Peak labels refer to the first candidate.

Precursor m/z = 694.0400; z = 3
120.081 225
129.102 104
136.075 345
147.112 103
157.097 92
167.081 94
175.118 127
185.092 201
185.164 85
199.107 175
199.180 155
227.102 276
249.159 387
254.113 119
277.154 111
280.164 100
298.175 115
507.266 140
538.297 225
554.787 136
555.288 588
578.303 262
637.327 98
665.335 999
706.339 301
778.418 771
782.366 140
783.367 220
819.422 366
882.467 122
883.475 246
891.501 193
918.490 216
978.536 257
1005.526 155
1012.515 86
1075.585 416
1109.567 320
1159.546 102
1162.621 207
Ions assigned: y1 = 175.12, y4 = 507.27, y5 = 578.30, y6 = 665.34, y7 = 778.42, y8 = 891.50, y9 = 978.54, y10 = 1075.59, y10 2+ = 538.30, y11 = 1162.62, b6 = 706.34, b7 = 819.42, b8 = 918.49, b9 = 1005.53, SP-CO internal = 157.10, SP-H2O internal = 167.08, SP internal = 185.09, PSI-H2O internal = 280.16, PSI internal = 298.18, immonium F = 120.08
Candidate peptides:
* FSKDDIIVSPSILSANFAR [very strong, 99%]
Mods: none
Molecular formula: C94H150N24O29
Calculated mass: 2079.1001 Da
Explained intensity: 58%
Cleavages seen: 11 of 18
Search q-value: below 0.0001
Neutral mass: 2079.098 Da
Order taken from the database: F1-I6, N16-A18

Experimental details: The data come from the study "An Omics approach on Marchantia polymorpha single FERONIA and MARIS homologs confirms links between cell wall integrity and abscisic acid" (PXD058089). The sample is from Marchantia polymorpha. Recorded for this sample: run type: fraction series; material: thallus with rhizoids; pooled conditions: Tak-1, Tak-2, Mpfer-1, Mpmri-1; extract: strong cation exchange fractionation; fraction: SCX fraction 8. Cleavage enzyme: trypsin. Acquired on Q Exactive Plus with HCD.